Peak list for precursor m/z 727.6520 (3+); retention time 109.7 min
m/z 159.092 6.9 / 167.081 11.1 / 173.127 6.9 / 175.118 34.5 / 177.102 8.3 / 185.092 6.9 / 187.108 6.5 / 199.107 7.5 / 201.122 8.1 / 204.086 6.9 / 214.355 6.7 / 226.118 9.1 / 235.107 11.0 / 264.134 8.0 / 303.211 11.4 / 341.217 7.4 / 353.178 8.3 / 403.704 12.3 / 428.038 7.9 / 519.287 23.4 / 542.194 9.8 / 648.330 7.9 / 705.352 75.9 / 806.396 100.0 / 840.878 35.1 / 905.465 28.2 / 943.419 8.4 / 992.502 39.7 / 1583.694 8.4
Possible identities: unassigned

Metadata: Species in the dataset: Macaca mulatta and Rattus norvegicus. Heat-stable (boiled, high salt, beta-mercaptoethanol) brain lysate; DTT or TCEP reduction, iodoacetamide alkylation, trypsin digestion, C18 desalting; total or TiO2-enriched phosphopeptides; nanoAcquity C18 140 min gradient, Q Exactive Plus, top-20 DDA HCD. Experimental condition: material: dorsolateral prefrontal cortex; time: 15.5 years of age; age group: young; extract: heat-stable fraction, TiO2 phosphopeptide enrichment. Digestion protease: trypsin.